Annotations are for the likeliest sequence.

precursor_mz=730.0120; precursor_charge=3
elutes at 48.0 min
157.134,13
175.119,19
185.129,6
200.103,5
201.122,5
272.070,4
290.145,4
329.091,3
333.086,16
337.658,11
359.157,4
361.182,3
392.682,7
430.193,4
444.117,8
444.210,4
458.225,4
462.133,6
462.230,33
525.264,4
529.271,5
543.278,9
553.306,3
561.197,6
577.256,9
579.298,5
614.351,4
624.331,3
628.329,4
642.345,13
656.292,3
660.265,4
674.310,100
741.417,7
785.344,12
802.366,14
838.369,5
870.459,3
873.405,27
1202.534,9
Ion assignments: 175.119 y1+ +R; 290.145 y2+ +D; 361.182 y3+ +A; 462.230 y4+ +T; 577.256 y5+ +D; 674.310 y6+ +P; 337.658 y6++; 802.366 y7+ +Q; 873.405 y8+ +A; 185.129 b2+ +AI; 444.210 b5+ +GSD; 543.278 b6+ +V; 642.345 b7+ +V; 741.417 b8+ +V; 870.459 b9+ +E; 1202.534 b12+ +C(cam)GD; 656.292 y6-H2O+; 785.344 y7-NH3+; 392.682 y7-H2O++; 525.264 b6-H2O+; 624.331 b7-H2O+; 157.134 a2+; 614.351 a7+; 200.103 int AQ; 333.086 int C(cam)GD; 359.157 int GSDV; 462.133 int EC(cam)GD
Potential peptides: {"AIGSDVVVEC(cam)GDIAQPDTADR": "99%"}
Modifications: carbamidomethylation on C10
Chemical formula: C89H146N26O36S
Theoretical neutral mass: 2187.0114 Da
Intensity explained: 85%
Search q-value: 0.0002
Protein: Mycocerosic acid synthase-like polyketide synthase (pks5, O53901)
Position in protein: 1813-1833
Protein's organism: Mycobacterium tuberculosis
Neutral mass: 2187.014 Da
Order not fixed by the main ion series: A1-I2, G3-D5, C10-D12

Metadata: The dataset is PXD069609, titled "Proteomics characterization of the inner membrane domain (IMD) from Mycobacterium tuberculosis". Species of origin: Mycobacterium tuberculosis TBR27. Membrane domains of Mycobacterium tuberculosis were separated by sucrose density gradient into the inner membrane domain (IMD) and the conventional plasma membrane-cell wall fraction (PM-CW). Proteomes were compared in biological triplicates. A separate IP experiment used PyrD-HA to purify IMD vesicles, with wild-type as negative control. Membrane fractions pelleted, SDS-PAGE short run, in-gel trypsin digestion; nanoLC on C18 column, 150 min gradient, Q Exactive DDA, HCD. The sample: material: inner membrane domain fraction; medium: Middlebrook 7H9 with OADC. Proteolysis was carried out with trypsin. MS instrument: Q Exactive.